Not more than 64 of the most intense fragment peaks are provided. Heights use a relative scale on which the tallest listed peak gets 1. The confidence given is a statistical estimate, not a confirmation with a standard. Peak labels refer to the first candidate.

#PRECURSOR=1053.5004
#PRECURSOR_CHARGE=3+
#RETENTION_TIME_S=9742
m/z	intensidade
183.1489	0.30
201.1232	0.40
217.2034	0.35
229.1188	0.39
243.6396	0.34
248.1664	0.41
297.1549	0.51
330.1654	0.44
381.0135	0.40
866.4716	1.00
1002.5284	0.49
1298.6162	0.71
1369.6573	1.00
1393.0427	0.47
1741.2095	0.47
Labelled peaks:
866.4716,y8
1298.6162,y12
1369.6573,y13 +A
229.1188,b2 +VE
330.1654,b3 +T
201.1232,a2
Candidate sequences:
  VETFGLNGNAEWTAADIATDTDGTSFTVVR [low]
Neutral mass: 3157.479 Da

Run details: Species: Chlorobaculum tepidum TLS. The protease used was trypsin. The experiment used HCD for fragmentation.